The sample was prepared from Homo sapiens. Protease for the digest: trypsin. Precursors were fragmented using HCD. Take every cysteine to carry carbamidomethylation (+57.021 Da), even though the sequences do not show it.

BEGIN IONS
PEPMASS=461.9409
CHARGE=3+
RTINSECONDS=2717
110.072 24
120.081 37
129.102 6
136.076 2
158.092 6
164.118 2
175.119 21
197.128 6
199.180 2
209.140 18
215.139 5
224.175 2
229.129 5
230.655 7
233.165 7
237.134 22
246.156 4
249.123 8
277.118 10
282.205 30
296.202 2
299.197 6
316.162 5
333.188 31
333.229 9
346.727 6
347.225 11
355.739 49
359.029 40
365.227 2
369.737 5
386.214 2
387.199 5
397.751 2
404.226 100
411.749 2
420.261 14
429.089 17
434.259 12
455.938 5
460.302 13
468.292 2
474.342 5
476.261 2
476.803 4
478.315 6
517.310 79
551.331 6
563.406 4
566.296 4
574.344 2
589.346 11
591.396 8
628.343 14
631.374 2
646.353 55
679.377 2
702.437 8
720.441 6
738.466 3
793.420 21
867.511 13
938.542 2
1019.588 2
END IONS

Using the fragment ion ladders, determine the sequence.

Precursor (3+) at m/z 461.9409: neutral mass 1382.801 Da.

y series, C-terminal residue first, counted from water plus a proton (19.018):
y1 175.119: +156.101 = R
y2 246.156: +71.037 = A
y3 333.188: +87.032 = S
y4 404.226: +71.038 = A
y5 517.310: +113.084 = L/I
y6 646.353: +129.043 = E
y7 793.420: +147.067 = F
y9 1019.588: +226.168 = a mass that would fit L/I + L/I
Whole peptide (MH+) minus the last y ion: 364.22 = an unassigned stretch

Series: b; read from: N-terminus; start: a proton (1.007):
b2 237.134: +236.127 = possibly H + V
b3 365.227: +128.093 = K
b4 478.315: +113.088 = L/I
b5 591.396: +113.081 = L/I
b6 738.466: +147.070 = F
b7 867.511: +129.045 = E

Sequence with mass gaps: [236.127 Da]KLLFELASAR. L is written for L/I.

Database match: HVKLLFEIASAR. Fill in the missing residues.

236.127 = HV (calculated 236.127)
Calculated mass 1382.803 Da; observed 1382.801 Da.

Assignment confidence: 0.99
Peak annotations: 110.072: Imm-H | 120.081: Imm-F | 158.092: y1-NH3 | 175.119: y1 | 209.140: a2 | 229.129: y2-NH3 | 230.655: b4-H2O 2+ | 237.134: b2 | 246.156: y2 | 249.123: FE-CO internal | 277.118: FE internal | 296.202: b5 2+ | 316.162: y3-NH3 | 333.188: y3 | 365.227: b3 | 369.737: b6 2+ | 386.214: y4-H2O | 387.199: y4-NH3 | 404.226: y4 | 434.259: b7 2+ | 455.938: p-H2O 3+ | 460.302: b4-H2O | 478.315: b4 | 517.310: y5 | 563.406: a5 | 574.344: y10 2+ | 591.396: b5 | 628.343: y6-H2O | 646.353: y6 | 738.466: b6 | 793.420: y7 | 867.511: b7 | 1019.588: y9